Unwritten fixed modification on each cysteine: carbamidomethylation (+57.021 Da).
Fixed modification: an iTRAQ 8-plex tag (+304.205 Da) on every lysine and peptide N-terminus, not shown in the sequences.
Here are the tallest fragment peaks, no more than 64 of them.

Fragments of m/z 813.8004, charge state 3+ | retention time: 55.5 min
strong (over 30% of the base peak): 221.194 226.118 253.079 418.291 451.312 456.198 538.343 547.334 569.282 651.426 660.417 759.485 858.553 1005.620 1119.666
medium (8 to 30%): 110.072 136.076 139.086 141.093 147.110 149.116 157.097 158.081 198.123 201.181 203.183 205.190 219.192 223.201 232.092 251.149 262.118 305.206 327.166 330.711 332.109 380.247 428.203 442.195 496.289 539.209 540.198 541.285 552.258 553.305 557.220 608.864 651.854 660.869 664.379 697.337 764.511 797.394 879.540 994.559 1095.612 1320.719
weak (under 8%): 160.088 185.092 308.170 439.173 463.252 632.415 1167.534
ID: LELVVFNPQTDDLLSK (99%)
Formula: C97[13C]14H183N25[15N]2O33 | Precursor mass error: -3.6 ppm | Share of listed intensity explained: 53% | Backbone bonds with an ion: 14 of 15 | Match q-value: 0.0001 | Organism: Penaeus vannamei | Neutral mass: 2438.379 Da | Residues the ladder does not order: P8-Q9
Fragment ions:
* 451.312 = y1 +K
* 538.343 = y2 +S
* 651.426 = y3 +L
* 764.511 = y4 +L
* 879.540 = y5 +D
* 994.559 = y6 +D
* 1095.612 = y7 +T
* 1320.719 = y9 +PQ
* 660.869 = y9^2
* 418.291 = b1 +L
* 547.334 = b2 +E
* 660.417 = b3 +L
* 759.485 = b4 +V
* 858.553 = b5 +V
* 1005.620 = b6 +F
* 1119.666 = b7 +N
* 651.854 = y9-18^2
* 632.415 = a3
* 198.123 = int PQ-28
* 226.118 = int PQ
* 262.118 = int FN
* 327.166 = int PQT

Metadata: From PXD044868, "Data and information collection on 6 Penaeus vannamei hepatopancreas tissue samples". The specimen is from Penaeus vannamei. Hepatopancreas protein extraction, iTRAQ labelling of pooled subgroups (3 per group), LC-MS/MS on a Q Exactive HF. Experimental condition: material: hepatopancreas; treatment: white spot syndrome virus infection; time: 12 h post infection. Protein digestion was performed with trypsin. Spectra were acquired on Q Exactive HF.